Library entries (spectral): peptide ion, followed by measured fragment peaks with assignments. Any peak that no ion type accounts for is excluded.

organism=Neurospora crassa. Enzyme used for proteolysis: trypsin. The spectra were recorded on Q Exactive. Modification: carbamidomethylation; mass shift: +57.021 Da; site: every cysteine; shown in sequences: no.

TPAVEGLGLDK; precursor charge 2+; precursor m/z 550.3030
129.103 <41> "y1-18"
130.086 <22> "y1-17"
141.102 <50> "int PA-28"
147.113 <36> "y1"
169.097 <73> "int PA"
171.113 <100> "a2"
181.098 <6> "b2-18"
199.108 <73> "b2"
228.134 <5> "int GLG"
229.118 <6> "int VE"
244.129 <9> "y2-18"
245.112 <4> "y2-17"
252.134 <18> "b3-18"
262.140 <42> "y2"
268.165 <22> "int PAV"
270.145 <64> "b3"
286.140 <19> "int VEG"
341.219 <4> "a4"
357.177 <6> "int AVEG"
369.214 <9> "b4"
375.224 <8> "y3"
397.207 <7> "int PAVE"
399.223 <5> "int VEGL"
432.247 <44> "y4"
499.781 <16> "y10^2"
545.330 <7> "y5"
602.351 <68> "y6"
713.381 <29> "y7-18"
731.393 <58> "y7"
830.463 <61> "y8"
901.500 <70> "y9"
Conf.: 0.99

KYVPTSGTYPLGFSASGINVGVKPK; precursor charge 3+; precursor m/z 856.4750
101.108 <8> "a1"
120.081 <68> "F immonium"
129.103 <100> "y1-18"
130.087 <9> "y1-17"
136.076 <35> "Y immonium"
143.118 <7> "int LG-28"
147.113 <27> "y1"
171.113 <12> "int LG"
183.150 <35> "int PL-28"
199.108 <9> "int PT"
211.145 <11> "int PL"
226.155 <13> "y2-18"
228.134 <7> "int IN"
235.109 <10> "int FS"
244.166 <30> "y2"
268.166 <17> "int PLG"
271.141 <9> "int NVG"
292.166 <9> "b2"
370.208 <10> "int NVGV"
372.261 <21> "y3"
373.223 <18> "b3-18"
391.235 <30> "b3"
444.209 <8> "int PTSGT"
528.351 <21> "y5"
607.273 <15> "int PTSGTY"
627.416 <8> "y6"
741.454 <11> "y7"
816.420 <8> "b8-18"
817.409 <8> "b8-17"
834.434 <11> "b8"
911.572 <16> "y9"
979.476 <8> "b9-18"
997.501 <41> "b9"
1069.616 <12> "y11"
1156.665 <18> "y12"
1264.666 <14> "b12"
1360.753 <15> "y14"
1570.878 <7> "y16"
Conf.: 0.90

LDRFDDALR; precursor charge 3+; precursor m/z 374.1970
112.087 <10> "R-17 immonium"
120.081 <92> "F immonium"
158.092 <24> "y1-17"
175.119 <100> "y1"
201.123 <10> "a2"
271.177 <11> "y2-17"
288.203 <16> "y2"
359.240 <24> "y3"
446.735 <18> "y7^2"
474.267 <16> "y4"
504.248 <29> "y8^2"
534.230 <19> "int DRFD"
589.294 <14> "y5"
736.357 <17> "y6"
Conf.: 0.99

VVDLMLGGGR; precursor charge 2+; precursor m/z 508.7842
104.053 <11> "M immonium"
112.087 <9> "R-17 immonium"
158.093 <15> "y1-17"
171.149 <100> "a2"
175.119 <52> "y1"
199.144 <32> "b2"
201.123 <27> "int DL-28"
217.137 <9> "int LM-28"
229.118 <17> "int DL"
245.131 <8> "int LM"
289.161 <7> "y3"
314.171 <44> "b3"
328.188 <9> "int VDL"
329.156 <15> "y4-17"
346.184 <39> "y4"
360.158 <15> "int DLM"
459.270 <39> "y5"
590.310 <46> "y6"
703.394 <42> "y7"
818.420 <86> "y8"
917.489 <11> "y9"
Conf.: 0.99